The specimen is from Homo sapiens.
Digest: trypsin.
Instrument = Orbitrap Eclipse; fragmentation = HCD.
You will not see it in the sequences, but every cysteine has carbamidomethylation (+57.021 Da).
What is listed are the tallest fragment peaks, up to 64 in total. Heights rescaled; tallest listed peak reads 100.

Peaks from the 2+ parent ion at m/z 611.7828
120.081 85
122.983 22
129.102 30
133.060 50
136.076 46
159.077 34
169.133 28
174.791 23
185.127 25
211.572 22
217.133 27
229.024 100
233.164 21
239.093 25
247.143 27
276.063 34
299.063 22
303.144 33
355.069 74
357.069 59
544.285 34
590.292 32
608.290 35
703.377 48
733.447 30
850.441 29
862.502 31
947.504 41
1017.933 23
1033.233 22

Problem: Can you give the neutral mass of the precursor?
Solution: With 1.00728 as the proton mass, (m/z − 1.00728) × 2 = 1221.551 Da.

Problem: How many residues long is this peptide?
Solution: A total of 10 residues.

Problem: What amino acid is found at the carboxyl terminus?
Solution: F, that is, phenylalanine.

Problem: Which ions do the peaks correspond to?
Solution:
y2 303.144
y5 590.292
y6 703.377
y7 850.441
y8 947.504
b2 276.063
imm. F 120.081

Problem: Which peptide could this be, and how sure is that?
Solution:
#1 DCPFLISSHF (confidence 0.99)

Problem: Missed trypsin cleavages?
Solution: No missed sites.

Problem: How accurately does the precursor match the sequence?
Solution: Calculation gives m/z 611.7817, hence an error of +1.8 ppm.

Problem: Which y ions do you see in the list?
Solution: y2, y5, y6, y7 and y8.